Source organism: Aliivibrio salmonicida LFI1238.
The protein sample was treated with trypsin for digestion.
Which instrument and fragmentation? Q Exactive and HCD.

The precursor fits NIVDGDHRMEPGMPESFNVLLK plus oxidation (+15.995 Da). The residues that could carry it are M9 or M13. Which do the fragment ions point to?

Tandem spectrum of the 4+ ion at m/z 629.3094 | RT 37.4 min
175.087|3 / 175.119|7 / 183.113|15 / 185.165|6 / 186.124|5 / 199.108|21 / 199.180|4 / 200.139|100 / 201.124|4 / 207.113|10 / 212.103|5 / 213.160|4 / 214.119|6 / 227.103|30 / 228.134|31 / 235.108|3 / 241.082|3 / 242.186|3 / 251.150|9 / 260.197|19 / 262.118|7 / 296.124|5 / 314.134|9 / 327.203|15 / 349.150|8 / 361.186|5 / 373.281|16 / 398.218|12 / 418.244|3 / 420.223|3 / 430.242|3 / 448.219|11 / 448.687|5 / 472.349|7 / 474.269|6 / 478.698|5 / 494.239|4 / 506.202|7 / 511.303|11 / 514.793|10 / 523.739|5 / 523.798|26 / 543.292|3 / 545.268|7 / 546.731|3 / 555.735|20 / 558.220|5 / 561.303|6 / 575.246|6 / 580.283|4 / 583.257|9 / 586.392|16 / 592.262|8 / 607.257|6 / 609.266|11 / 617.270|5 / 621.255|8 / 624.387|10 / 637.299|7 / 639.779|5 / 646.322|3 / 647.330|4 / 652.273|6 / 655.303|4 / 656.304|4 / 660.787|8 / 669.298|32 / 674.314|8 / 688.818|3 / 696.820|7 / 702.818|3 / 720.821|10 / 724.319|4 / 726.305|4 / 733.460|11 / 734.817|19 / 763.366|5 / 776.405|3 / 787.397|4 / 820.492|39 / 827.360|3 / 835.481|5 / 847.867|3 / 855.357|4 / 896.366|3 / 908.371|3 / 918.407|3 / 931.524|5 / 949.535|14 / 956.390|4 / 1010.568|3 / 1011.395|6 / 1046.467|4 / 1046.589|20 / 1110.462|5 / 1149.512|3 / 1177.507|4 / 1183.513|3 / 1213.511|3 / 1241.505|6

The signal assigned to b10++ at 592.262, b12++ at 669.298 and b10 at 1183.513 is compatible with M9 and not with M13. Site: M9. Peptide: NIVDGDHRM[Oxidation]EPGMPESFNVLLK.

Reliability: 0.99
Marked peaks:
y2: 260.197
y3: 373.281
y4: 472.349
y5: 586.392
y6: 733.460
y7: 820.492
y8: 949.535
y9: 1046.589
y9++: 523.798
b2: 228.134
b3: 327.203
b10: 1183.513
b10++: 592.262
b12++: 669.298
b13++: 734.817
b15++: 847.867
y2-H2O: 242.186
y8-H2O: 931.524
y9-H2O++: 514.793
b10-H2O++: 583.257
b12-NH3++: 660.787
b13-NH3++: 726.305
a2: 200.139
int. IV-CO: 185.165
int. NV-CO: 186.124
int. EP-CO: 199.108
int. SF-CO: 207.113
int. IV: 213.160
int. NV: 214.119
int. EP: 227.103
int. SF: 235.108
int. FN: 262.118
int. PES-H2O: 296.124
int. PES: 314.134
int. SFN: 349.150
int. FNV: 361.186
int. SFNV: 448.219
int. FNVL: 474.269
int. PESFN: 575.246
int. PESFNV: 674.314